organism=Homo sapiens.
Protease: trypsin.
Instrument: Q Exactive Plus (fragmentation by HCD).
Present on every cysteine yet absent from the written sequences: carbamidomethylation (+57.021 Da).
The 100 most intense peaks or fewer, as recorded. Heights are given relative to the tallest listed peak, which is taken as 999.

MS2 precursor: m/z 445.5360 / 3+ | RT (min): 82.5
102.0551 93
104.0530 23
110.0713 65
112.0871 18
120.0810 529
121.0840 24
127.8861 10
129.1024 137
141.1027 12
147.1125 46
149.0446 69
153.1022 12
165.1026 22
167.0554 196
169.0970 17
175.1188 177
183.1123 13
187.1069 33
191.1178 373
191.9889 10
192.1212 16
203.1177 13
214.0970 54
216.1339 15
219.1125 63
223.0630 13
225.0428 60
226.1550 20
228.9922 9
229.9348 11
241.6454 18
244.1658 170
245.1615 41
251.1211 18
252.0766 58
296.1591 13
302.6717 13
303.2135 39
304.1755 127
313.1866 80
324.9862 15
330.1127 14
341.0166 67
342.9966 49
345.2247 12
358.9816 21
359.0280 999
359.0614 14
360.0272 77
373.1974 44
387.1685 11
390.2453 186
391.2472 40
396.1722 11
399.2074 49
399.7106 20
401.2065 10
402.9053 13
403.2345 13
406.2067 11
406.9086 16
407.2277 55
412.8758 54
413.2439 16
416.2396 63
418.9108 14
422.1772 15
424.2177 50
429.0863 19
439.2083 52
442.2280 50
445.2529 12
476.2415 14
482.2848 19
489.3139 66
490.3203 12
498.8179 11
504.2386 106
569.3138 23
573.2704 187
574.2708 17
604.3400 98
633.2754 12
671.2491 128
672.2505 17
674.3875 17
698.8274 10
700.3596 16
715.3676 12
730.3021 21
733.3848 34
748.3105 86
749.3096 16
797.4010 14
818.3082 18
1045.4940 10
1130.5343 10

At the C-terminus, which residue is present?
R, that is, arginine.

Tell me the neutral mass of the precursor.
The m/z less the proton mass (1.00728), all multiplied by 3, is 1333.586 Da.

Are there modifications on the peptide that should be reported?
Yes, this peptide carries phosphorylation on S3.

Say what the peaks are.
{"175.1188": "y1", "303.2135": "y2", "390.2453": "y3", "489.3139": "y4", "245.1615": "y4^2", "604.3400": "y5", "302.6717": "y5^2", "733.3848": "y6", "304.1755": "b2", "715.3676": "y6-H2O", "373.1974": "b3-H3PO4", "504.2386": "b4-H3PO4", "633.2754": "b5-H3PO4", "748.3105": "b6-H3PO4", "412.8758": "prec-H3PO4^3", "102.0551": "Imm-E", "104.0530": "Imm-M", "112.0871": "Imm-R-NH3", "120.0810": "Imm-F", "121.0840": "Imm-F 13C", "391.2472": "y3 13C", "490.3203": "y4 13C", "749.3096": "b6-H3PO4 13C"}

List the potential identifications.
#1 RFS[Phospho]MEDVSKR - near certain, 99%